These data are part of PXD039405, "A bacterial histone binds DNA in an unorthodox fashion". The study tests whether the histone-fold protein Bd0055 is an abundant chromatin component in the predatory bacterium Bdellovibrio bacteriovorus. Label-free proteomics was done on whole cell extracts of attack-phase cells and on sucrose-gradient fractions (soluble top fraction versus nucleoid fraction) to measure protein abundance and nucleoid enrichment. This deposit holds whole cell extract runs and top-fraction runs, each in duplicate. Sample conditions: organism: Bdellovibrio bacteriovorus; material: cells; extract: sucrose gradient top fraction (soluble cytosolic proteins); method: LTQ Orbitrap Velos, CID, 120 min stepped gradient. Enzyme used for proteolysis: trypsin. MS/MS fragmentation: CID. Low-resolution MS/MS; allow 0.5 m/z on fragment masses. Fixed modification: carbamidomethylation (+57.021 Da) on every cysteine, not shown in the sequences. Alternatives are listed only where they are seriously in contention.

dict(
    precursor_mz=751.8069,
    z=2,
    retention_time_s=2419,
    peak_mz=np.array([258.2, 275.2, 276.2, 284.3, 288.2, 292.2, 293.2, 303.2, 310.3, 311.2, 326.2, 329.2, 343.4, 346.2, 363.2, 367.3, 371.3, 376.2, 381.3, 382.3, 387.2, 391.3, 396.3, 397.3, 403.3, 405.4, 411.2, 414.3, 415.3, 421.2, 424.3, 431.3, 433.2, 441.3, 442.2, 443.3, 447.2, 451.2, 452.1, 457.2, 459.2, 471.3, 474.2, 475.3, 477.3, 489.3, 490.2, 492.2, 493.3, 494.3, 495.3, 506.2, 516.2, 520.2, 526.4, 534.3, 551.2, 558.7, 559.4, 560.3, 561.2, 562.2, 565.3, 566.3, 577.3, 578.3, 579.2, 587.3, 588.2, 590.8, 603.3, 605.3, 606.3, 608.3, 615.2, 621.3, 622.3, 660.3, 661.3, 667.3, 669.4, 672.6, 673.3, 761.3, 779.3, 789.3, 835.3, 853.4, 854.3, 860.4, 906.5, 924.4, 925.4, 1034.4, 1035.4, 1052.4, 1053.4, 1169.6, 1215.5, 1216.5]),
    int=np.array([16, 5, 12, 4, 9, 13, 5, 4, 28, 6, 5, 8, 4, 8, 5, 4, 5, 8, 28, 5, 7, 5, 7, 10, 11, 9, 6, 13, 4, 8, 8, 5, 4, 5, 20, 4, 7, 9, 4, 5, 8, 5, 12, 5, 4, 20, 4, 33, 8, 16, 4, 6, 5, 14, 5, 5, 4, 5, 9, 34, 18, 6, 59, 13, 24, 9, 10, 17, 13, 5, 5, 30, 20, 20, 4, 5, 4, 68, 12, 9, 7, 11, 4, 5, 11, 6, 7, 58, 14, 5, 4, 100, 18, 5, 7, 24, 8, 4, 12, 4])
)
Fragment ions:
276.2 → y(2) +TR
405.4 → y(3) +E
520.2 → y(4) +D
667.3 → y(5) +M[Oxidation]
853.4 → y(7) +EG
924.4 → y(8) +A
1052.4 → y(9) +Q
1215.5 → y(10) +Y
608.3 → y(10) 2+
288.2 → b(3) +SAE
451.2 → b(4) +Y
579.2 → b(5) +Q
779.3 → b(7) +AE
258.2 → y(2)-H2O
387.2 → y(3)-H2O
835.3 → y(7)-H2O
1034.4 → y(9)-H2O
1035.4 → y(9)-NH3
433.2 → b(4)-H2O
761.3 → b(7)-H2O
551.2 → a(5)
452.1 → b(4) 13C
854.3 → y(7) 13C
925.4 → y(8) 13C
1053.4 → y(9) 13C
1216.5 → y(10) 13C
Proposed peptide: SAEYQAEGM[Oxidation]DETR (prob. 0.99)
PTMs: oxidation on M9
Formula: C59H91N17O27S
Error: +0.1 ppm
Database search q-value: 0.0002
Protein match: ATP-dependent Clp protease subunit (clpA, Q6MNG8)
Position in protein: 166-178
Observed mass: 1501.599 Da
Residues whose order the peaks leave open: S1-E3, T12-R13